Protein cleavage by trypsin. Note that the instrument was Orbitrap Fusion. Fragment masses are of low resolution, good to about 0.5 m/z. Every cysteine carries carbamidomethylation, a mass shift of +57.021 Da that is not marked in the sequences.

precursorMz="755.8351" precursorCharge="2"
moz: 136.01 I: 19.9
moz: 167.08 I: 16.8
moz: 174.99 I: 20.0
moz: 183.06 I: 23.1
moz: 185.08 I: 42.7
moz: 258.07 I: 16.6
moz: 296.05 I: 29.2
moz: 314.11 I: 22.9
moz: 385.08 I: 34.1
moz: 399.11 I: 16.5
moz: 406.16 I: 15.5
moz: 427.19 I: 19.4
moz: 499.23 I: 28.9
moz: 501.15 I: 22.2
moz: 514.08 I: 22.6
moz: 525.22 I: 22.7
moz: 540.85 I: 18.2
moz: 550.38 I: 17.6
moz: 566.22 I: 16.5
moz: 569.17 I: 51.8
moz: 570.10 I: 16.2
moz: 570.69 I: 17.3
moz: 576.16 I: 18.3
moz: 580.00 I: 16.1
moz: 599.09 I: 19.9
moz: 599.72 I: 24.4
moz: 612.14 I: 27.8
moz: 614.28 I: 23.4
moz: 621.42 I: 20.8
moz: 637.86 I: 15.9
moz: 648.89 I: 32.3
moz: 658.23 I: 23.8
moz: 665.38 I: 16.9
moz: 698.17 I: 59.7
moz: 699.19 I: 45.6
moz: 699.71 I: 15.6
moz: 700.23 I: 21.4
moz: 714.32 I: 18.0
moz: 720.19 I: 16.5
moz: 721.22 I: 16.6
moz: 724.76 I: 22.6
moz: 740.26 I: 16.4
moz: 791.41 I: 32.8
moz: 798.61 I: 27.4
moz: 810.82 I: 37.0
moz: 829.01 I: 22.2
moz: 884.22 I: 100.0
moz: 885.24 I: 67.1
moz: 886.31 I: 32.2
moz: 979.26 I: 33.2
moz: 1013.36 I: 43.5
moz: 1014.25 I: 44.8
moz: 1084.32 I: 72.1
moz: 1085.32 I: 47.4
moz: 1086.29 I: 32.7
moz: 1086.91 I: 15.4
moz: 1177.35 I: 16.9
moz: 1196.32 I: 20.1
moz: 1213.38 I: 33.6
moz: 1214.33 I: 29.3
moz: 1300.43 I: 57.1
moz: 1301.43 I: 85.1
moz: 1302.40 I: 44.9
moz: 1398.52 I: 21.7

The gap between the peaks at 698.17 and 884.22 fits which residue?
Observed difference: 186.05. Matching residue: tryptophan (W). Residue mass: 186.08.

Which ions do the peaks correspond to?
174.99 → y1 +R
406.16 → y3 +AC
569.17 → y4 +Y
698.17 → y5 +E
884.22 → y6 +W
1013.36 → y7 +E
1084.32 → y8 +A
1213.38 → y9 +E
1300.43 → y10 +S
699.71 → y11++ +P
427.19 → b4
183.06 → a2
399.11 → a4
136.01 → imm(Y)
570.10 → y4 13C
885.24 → y6 13C
1085.32 → y8 13C
1214.33 → y9 13C

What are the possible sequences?
LPSEAEWEYACR
Probability correct: 0.99

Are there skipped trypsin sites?
There are none.

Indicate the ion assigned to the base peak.
m/z 884.22: y6, the last 6 residues (WEYACR), charge 1+.

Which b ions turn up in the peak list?
b4.

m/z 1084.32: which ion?
That peak, m/z 1084.32, is y8: the last 8 residues (AEWEYACR), charge 1+.